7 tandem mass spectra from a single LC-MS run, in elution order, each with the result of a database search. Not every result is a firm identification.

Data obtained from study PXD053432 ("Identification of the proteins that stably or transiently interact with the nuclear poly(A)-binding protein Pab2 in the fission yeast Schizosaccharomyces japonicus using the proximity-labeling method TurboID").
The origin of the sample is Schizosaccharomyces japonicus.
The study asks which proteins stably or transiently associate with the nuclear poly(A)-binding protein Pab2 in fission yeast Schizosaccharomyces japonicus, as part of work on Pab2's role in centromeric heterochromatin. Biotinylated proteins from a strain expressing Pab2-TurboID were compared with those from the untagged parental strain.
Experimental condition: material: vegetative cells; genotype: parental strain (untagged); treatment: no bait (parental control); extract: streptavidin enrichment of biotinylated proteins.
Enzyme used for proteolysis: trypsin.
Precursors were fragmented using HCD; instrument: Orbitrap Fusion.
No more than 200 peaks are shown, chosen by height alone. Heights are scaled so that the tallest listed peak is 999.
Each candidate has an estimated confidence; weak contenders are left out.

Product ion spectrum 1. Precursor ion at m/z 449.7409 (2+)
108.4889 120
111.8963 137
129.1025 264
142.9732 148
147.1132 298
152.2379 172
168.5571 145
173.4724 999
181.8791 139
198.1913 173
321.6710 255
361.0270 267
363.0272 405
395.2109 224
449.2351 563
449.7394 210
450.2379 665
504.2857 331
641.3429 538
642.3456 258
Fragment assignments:
mz,ion
129.1025,y1-H2O
147.1132,y1
395.2109,b4
449.7394,precursor 2+
504.2857,y5
641.3429,y6
642.3456,y6 iso1
Putative peptide: SAVHGTAQK (more likely than not, 70%)

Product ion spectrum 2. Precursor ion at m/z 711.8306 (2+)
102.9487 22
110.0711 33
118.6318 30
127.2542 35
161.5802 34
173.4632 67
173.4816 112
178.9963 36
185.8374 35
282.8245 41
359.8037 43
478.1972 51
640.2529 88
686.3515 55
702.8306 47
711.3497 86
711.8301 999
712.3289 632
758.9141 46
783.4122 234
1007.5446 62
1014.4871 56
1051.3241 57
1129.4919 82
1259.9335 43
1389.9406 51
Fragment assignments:
mz,ion
110.0711,immonium H
640.2529,b6
686.3515,y6
702.8306,precursor-H2O 2+
711.8301,precursor 2+
712.3289,precursor 2+ iso1
783.4122,y7
1014.4871,y9
1129.4919,y10
Putative peptide: HGVDC[+57.0215]APPQTNAR (highly likely, 90%)

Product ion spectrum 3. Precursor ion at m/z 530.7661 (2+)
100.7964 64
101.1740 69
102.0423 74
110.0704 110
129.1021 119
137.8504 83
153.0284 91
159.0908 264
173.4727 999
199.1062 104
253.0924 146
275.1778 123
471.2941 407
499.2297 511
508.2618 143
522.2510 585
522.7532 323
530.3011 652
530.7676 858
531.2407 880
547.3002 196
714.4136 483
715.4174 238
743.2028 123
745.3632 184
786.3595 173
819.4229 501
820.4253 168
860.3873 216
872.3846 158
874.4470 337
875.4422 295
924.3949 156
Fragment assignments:
mz,ion
129.1021,y1-H2O
159.0908,immonium W
471.2941,y4
522.2510,precursor-NH3 2+
522.7532,precursor-NH3 2+ iso1
530.7676,precursor 2+
714.4136,y6
715.4174,y6 iso1
786.3595,b6
874.4470,y7
Putative peptide: WC[+57.0215]DKPVQK (highly likely, 85%)

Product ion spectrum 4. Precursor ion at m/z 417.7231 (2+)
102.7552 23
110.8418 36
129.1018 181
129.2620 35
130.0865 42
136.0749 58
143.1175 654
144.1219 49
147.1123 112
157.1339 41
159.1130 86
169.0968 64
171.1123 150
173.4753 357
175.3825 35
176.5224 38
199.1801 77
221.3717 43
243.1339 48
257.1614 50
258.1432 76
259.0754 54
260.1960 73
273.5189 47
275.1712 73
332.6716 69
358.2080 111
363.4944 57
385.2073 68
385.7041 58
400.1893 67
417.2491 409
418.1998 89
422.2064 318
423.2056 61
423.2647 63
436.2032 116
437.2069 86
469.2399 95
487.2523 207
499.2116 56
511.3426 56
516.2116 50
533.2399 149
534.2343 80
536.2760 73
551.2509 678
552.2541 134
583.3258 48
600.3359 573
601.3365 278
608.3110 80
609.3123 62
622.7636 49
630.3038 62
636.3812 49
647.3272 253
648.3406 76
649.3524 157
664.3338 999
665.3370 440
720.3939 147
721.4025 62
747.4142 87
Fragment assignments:
mz,ion
129.1018,y1-H2O
130.0865,y1-NH3
143.1175,a2
144.1219,a2 iso1
147.1123,y1
171.1123,b2
243.1339,int(LE)
257.1614,y2-H2O
258.1432,y2-NH3
275.1712,y2
332.6716,y5 2+
358.2080,y3-CH4SO
422.2064,y3
423.2056,y3 iso1
487.2523,y4-CH4SO
533.2399,y4-H2O
551.2509,y4
552.2541,y4 iso1
600.3359,y5-CH4SO
601.3365,y5-CH4SO iso1
664.3338,y5
665.3370,y5 iso1
Putative peptide: GLLEM[+15.9949]QK (highly likely, 90%)

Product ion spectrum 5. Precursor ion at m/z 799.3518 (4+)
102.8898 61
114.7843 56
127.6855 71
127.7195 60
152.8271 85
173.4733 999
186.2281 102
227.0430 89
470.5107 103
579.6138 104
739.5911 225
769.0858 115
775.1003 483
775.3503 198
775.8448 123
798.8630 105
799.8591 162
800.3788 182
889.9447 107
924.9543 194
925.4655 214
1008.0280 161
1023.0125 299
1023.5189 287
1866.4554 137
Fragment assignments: no assignments
Putative peptide: no reliable match

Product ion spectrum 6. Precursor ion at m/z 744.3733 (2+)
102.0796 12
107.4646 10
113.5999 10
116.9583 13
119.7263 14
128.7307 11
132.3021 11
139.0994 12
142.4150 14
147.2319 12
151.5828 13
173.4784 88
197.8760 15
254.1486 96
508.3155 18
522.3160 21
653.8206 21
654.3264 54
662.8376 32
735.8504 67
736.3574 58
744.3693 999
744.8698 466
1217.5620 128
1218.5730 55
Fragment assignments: no assignments
Putative peptide: unknown

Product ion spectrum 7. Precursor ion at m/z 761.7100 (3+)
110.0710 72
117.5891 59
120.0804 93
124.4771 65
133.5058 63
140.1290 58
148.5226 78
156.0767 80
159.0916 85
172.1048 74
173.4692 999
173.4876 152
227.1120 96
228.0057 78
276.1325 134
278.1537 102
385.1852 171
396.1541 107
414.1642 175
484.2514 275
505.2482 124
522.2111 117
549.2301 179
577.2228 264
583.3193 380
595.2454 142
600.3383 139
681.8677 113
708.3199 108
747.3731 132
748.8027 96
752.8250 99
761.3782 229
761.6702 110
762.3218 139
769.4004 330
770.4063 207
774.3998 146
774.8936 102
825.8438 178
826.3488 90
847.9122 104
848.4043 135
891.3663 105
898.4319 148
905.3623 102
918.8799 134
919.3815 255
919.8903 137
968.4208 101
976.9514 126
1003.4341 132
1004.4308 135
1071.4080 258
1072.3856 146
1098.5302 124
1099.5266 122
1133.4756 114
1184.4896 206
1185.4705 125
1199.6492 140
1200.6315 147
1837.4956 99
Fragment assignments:
mz,ion
120.0804,immonium F
278.1537,y2
600.3383,y10 2+
681.8677,y11 2+
747.3731,y6
774.3998,y14 2+
847.9122,y15 2+
1199.6492,y10
Putative peptide: ALFEQM[+15.9949]GGAYPELITRPDMK (highly likely, 90%)